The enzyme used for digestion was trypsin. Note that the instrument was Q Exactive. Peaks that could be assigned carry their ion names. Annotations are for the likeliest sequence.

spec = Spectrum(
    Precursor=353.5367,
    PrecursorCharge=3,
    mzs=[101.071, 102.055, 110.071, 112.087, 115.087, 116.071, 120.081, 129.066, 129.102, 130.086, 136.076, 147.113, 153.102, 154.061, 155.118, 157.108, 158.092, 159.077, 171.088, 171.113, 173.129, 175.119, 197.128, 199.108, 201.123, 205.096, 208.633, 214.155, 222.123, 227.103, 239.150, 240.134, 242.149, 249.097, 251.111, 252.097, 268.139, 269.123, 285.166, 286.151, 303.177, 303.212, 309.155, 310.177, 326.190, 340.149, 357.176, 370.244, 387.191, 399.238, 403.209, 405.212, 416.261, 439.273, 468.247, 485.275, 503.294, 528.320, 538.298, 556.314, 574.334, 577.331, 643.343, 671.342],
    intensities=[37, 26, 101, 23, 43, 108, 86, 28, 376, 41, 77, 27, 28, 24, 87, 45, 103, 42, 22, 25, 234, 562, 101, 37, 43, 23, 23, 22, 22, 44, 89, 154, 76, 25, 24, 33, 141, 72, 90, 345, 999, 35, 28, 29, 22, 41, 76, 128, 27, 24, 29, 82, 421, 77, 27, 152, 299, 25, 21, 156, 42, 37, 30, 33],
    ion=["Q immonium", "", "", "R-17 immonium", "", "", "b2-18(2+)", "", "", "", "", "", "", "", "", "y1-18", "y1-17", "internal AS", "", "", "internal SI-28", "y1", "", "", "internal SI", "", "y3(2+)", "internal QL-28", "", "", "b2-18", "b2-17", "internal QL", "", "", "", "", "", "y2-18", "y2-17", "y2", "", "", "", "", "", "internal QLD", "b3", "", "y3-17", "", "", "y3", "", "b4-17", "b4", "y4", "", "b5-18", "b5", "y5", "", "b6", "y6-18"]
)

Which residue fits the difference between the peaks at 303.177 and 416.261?
gap=113.084; residue=leucine or isoleucine (L/I); residue mass=113.084

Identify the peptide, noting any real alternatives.
KQLDASIQR
Estimated confidence: firm, 99%
Not ruled out: nothing close

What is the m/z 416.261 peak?
m/z 416.261 = y3; the last 3 residues (IQR), charge 1+.

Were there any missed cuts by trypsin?
Missed after K1; count 1.

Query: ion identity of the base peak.
m/z: 303.177 | Ion: y2 | Description: the last 2 residues (QR), charge 1+

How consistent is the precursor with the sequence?
Theoretical m/z 353.5366; mass error +0.2 ppm.